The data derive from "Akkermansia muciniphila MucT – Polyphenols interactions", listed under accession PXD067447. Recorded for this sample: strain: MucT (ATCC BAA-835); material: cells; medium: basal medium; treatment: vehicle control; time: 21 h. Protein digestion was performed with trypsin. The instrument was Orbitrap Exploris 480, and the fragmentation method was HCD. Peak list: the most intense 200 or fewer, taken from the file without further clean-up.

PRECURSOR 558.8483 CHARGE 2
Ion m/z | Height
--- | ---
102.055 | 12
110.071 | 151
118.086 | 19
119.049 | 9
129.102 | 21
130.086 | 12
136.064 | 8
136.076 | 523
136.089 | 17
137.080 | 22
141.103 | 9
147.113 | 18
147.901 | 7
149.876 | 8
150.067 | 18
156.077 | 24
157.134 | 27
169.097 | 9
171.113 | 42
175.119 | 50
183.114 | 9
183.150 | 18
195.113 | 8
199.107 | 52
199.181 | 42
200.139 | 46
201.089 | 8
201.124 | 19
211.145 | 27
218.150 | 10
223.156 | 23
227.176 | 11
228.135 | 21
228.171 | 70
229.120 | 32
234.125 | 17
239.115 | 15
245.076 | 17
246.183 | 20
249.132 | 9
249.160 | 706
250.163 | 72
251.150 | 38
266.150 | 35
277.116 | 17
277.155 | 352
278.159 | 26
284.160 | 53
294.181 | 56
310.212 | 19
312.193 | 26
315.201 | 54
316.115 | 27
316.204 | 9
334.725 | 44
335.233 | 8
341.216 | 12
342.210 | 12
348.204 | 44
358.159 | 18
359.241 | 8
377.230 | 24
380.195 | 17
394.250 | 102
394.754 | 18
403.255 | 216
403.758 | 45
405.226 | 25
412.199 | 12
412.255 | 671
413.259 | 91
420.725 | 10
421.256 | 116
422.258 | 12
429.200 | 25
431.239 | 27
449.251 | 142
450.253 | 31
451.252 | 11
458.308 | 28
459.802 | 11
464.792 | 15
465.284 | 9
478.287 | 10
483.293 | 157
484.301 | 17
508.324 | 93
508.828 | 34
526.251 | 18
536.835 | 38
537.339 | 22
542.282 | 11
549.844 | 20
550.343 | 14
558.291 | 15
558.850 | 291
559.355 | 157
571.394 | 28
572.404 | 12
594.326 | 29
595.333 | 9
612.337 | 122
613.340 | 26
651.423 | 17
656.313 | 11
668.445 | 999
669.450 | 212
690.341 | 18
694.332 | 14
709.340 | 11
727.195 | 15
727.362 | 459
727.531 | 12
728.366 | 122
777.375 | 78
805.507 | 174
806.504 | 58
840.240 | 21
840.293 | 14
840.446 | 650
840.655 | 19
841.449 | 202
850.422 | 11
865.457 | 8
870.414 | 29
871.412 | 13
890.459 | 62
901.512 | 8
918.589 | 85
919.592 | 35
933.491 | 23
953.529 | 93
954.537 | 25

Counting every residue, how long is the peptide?
Peptide length = 10 residues.

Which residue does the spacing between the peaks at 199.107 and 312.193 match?
The distance between the peaks is 113.086, which fits the residue mass of leucine or isoleucine (L/I), 113.084.

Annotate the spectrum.
175.119 (y1 +R), 359.241 (y3 +LA), 458.308 (y4 +V), 571.394 (y5 +I), 668.445 (y6 +P), 334.725 (y6²⁺), 805.507 (y7 +H), 403.255 (y7²⁺), 918.589 (y8 +L), 459.802 (y8²⁺), 508.324 (y9²⁺ +P), 199.107 (b2 +TP), 312.193 (b3 +L), 449.251 (b4 +H), 342.210 (y3-NH3), 651.423 (y6-NH3), 294.181 (b3-H2O), 431.239 (b4-H2O), 171.113 (a2), 421.256 (a4), 549.844 (precursor-H2O²⁺), 558.850 (precursor²⁺), 310.212 (internal PIV), 348.204 (internal PLH), 110.071 (immonium H), 403.758 (y7²⁺ M+1), 422.258 (a4 M+1), 450.253 (b4 M+1), 451.252 (b4 M+2), 508.828 (y9²⁺ M+1), 550.343 (precursor-H2O²⁺ M+1), 559.355 (precursor²⁺ M+1), 669.450 (y6 M+1), 806.504 (y7 M+1), 919.592 (y8 M+1)

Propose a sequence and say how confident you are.
* TPLHPIVLAR (99%)
Probable co-eluting peptide: YLIDEAPPAK, charge 2, m/z 558.80; its peaks: 147.113 (y1), 218.150 (y2), 277.155 (b2), 315.201 (y3), 412.255 (y4), 483.293 (y5), 612.337 (y6), 727.362 (y7), 840.446 (y8), 953.529 (y9)